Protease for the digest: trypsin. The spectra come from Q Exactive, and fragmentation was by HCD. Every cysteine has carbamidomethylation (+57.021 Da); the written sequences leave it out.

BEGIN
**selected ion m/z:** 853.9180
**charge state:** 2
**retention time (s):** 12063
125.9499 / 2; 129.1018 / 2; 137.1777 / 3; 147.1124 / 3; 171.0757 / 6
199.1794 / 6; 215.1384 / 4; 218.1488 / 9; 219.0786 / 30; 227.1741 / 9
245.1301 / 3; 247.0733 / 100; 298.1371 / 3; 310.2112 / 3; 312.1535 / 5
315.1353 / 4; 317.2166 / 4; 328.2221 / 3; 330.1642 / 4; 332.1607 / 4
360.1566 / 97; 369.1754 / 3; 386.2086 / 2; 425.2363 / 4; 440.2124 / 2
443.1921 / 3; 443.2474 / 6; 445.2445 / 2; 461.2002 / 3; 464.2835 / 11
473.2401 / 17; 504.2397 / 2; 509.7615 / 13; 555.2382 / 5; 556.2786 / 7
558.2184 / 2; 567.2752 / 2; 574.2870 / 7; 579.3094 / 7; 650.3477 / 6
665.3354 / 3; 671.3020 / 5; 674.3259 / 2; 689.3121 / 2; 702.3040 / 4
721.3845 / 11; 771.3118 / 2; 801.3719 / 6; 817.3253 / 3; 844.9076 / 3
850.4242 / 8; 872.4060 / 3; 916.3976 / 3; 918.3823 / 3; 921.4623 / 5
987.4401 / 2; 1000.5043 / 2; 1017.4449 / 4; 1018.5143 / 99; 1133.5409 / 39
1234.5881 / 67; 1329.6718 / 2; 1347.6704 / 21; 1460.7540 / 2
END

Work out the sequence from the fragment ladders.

At charge 2+, a precursor m/z of 853.9180 gives a neutral mass of 1705.821 Da.

y series, read from the C-terminus, starting from water plus a proton (19.018):
y1 147.1124: +128.0946 = K
y2 218.1488: +71.0364 = A
y3 317.2166: +99.0678 = V
y4 464.2835: +147.0669 = F
y5 579.3094: +115.0259 = D
y6 650.3477: +71.0383 = A
y7 721.3845: +71.0368 = A
y8 850.4242: +129.0397 = E
y9 921.4623: +71.0381 = A
y10 1018.5143: +97.0520 = P
y11 1133.5409: +115.0266 = D
y12 1234.5881: +101.0472 = T
y13 1347.6704: +113.0823 = L/I
y14 1460.7540: +113.0836 = L/I
The gap from the last y ion to the whole peptide (MH+) is 246.07, which corresponds to perhaps D + M (order unknown)

b ions: N-terminus first, starting mass one proton (1.007):
b2 247.0733: +246.0660 = perhaps D + M (order unknown)
b3 360.1566: +113.0833 = L/I
b4 473.2401: +113.0835 = L/I
b5 574.2870: +101.0469 = T
b6 689.3121: +115.0251 = D

So far the sequence reads [gap 246.0660]LLTDPAEAADFVAK, with masses in place of the unread parts. Each L may be isoleucine.

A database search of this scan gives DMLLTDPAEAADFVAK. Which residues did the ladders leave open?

DM accounts for the 246.0660 gap (calc. 246.067).
Peptide mass: 1705.823 Da (calculated).

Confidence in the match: very high
Annotation: {"y1-H2O": 129.1018, "y1": 147.1124, "LL-CO internal": 199.1794, "LT internal": 215.1384, "y2": 218.1488, "a2": 219.0786, "LL internal": 227.1741, "ML internal": 245.1301, "b2": 247.0733, "PAE internal": 298.1371, "LLT-H2O internal": 310.2112, "LTD-H2O internal": 312.1535, "y3": 317.2166, "LLT internal": 328.2221, "LTD internal": 330.1642, "a3": 332.1607, "b3": 360.1566, "PAEA internal": 369.1754, "PAEAA internal": 440.2124, "LLTD internal": 443.2474, "a4": 445.2445, "y4": 464.2835, "b4": 473.2401, "y10^2": 509.7615, "PAEAAD internal": 555.2382, "b5-H2O": 556.2786, "y11^2": 567.2752, "b5": 574.2870, "y5": 579.3094, "y6": 650.3477, "y13-H2O^2": 665.3354, "b6-H2O": 671.3020, "b6": 689.3121, "y7": 721.3845, "parent-H2O^2": 844.9076, "y8": 850.4242, "y9": 921.4623, "y10-H2O": 1000.5043, "y10": 1018.5143, "y11": 1133.5409, "y12": 1234.5881, "y13-H2O": 1329.6718, "y13": 1347.6704, "y14": 1460.7540}